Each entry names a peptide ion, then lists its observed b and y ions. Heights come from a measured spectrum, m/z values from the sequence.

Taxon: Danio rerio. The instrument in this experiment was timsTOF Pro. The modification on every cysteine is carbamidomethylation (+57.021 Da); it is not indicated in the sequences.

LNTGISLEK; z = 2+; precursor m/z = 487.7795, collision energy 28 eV
228.134 (36) [b2]
276.155 (34) [y2]
329.182 (20) [b3]
386.203 (31) [b4]
389.239 (39) [y3]
476.271 (100) [y4]
586.320 (39) [b6]
589.356 (40) [y5]
646.377 (50) [y6]
747.425 (17) [y7]
828.446 (16) [b8]
861.468 (31) [y8]

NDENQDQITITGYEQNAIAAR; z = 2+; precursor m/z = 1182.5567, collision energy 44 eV
230.077 (77) [b2]
317.193 (83) [y3]
359.120 (42) [b3]
430.277 (88) [y4]
473.163 (67) [b4]
501.314 (50) [y5]
601.221 (100) [b5]
615.357 (76) [y6]
716.248 (59) [b6]
743.416 (31) [y7]
844.307 (41) [b7]
872.458 (74) [y8]
957.391 (95) [b8]
1035.522 (23) [y9]
1058.438 (17) [b9]
1092.543 (12) [y10]
1171.523 (15) [b10]
1193.591 (14) [y11]
1272.570 (40) [b11]
1306.675 (51) [y12]
1407.723 (90) [y13]
1520.807 (12) [y14]

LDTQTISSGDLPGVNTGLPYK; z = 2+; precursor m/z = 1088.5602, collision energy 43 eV
407.229 (100) [y3]
458.225 (89) [b4]
520.313 (18) [y4]
559.272 (89) [b5]
577.334 (45) [y5]
672.356 (39) [b6]
678.382 (55) [y6]
759.388 (52) [b7]
792.425 (77) [y7]
846.420 (16) [b8]
948.515 (36) [y9]
1018.469 (54) [b10]
1045.568 (45) [y10]
1131.553 (61) [b11]
1158.652 (46) [y11]
1273.679 (18) [y12]
1330.700 (75) [y13]
1384.695 (41) [b14]
1504.764 (16) [y15]